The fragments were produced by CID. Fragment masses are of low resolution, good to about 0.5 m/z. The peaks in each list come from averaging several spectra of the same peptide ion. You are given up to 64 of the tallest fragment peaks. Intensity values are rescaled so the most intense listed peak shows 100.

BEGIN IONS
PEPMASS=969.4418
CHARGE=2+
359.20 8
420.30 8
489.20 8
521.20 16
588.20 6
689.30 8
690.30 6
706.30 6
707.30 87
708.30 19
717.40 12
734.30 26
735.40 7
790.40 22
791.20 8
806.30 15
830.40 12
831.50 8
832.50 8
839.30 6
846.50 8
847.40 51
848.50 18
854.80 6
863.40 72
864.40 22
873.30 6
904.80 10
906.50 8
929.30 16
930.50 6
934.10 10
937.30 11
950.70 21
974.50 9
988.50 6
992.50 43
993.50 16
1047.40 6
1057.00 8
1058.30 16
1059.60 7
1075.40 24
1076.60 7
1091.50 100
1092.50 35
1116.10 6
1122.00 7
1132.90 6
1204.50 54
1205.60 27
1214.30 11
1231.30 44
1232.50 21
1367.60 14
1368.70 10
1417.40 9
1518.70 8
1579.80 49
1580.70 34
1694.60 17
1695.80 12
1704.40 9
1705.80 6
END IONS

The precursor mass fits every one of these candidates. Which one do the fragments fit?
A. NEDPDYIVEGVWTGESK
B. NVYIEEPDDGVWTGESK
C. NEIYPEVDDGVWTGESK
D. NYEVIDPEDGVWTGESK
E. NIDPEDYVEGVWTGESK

Selected: A, NEDPDYIVEGVWTGESK.

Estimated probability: 99%
Identified fragments: {"y10": 1091.50, "y6": 707.30, "y8": 863.40, "y11": 1204.50, "b7": 847.40, "y14": 1579.80, "b11": 1231.30, "y9": 992.50, "y10 isotope": 1092.50, "y14 isotope": 1580.70, "y11 isotope": 1205.60, "b6": 734.30, "b9": 1075.40, "y8 isotope": 864.40, "y14 2+": 790.40, "b11 isotope": 1232.50, "y6 isotope": 708.30, "b7 isotope": 848.50, "y15": 1694.60, "b9-NH3": 1058.30, "b8-NH3": 929.30, "y9 isotope": 993.50, "y5": 521.20, "y7": 806.30, "y12": 1367.60, "b6-NH3": 717.40, "b7-NH3": 830.40, "y12 isotope": 1368.70, "b12": 1417.40, "y9-H2O": 974.50, "y4": 420.30, "b7-NH3 isotope": 831.50, "b13": 1518.70, "y6-H2O": 689.30, "y8-NH3": 846.50, "b3": 359.20, "b6 isotope": 735.40, "b9 isotope": 1076.60, "a9": 1047.40, "a6": 706.30}